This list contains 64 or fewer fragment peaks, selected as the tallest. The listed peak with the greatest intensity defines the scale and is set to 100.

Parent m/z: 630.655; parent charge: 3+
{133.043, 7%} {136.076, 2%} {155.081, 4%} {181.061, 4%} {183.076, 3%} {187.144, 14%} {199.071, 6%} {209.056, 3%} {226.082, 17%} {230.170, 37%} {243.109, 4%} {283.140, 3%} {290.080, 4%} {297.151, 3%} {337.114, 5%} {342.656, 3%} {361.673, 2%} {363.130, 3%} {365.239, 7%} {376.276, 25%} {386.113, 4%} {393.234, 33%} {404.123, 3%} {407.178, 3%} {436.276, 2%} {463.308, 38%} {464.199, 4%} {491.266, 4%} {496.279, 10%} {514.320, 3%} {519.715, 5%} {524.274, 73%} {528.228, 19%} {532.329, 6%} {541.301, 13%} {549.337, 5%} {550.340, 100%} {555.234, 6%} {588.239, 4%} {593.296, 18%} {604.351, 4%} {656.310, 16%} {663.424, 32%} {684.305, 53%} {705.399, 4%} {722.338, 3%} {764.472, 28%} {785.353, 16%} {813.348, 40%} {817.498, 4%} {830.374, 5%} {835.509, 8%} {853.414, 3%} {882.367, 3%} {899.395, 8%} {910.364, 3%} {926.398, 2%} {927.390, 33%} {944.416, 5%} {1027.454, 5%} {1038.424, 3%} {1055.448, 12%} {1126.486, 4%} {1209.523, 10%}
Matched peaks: imm(C(cam)) = 133.043 | imm(Y) = 136.076 | intact tag = 230.170 | internal NQ = 243.109 | internal C(cam)E = 290.080 | a1 = 365.239 | y1 = 376.276 | internal C(cam)EN-H2O = 386.113 | b1 = 393.234 | internal C(cam)EN = 404.123 | y2 = 463.308 | a2 = 496.279 | b2 = 524.274 | y3-H2O = 532.329 | y3 = 550.340 | a3 = 656.310 | y4 = 663.424 | b3 = 684.305 | y5 = 764.472 | a4 = 785.353 | b4 = 813.348 | y6-H2O = 817.498 | y6 = 835.509 | a5 = 899.395 | b5-NH3 = 910.364 | b5 = 927.390 | a6 = 1027.454 | b6-NH3 = 1038.424 | b6 = 1055.448 | b7 = 1126.486 | b8-H2O = 1209.523
What it could be:
* (tmt)-YMC(cam)ENQATISSK(tmt) (confidence 0.99)
Modifications: a TMT 6/10/11-plex tag on the N-terminus, carbamidomethylation on C3 and a TMT 6/10/11-plex tag on K12
Theoretical neutral mass: 1888.9429 Da
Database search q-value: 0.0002
Source protein: Albumin (Alb, P02770)
Position in protein: 287-298
Order not shown by the fragments: none

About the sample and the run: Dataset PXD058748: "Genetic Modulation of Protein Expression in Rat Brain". Species of origin: Rattus norvegicus. The sample: material: whole brain. Enzymatic digestion was performed using trypsin. The fragmentation method was HCD, and the measurements were made on Orbitrap Fusion.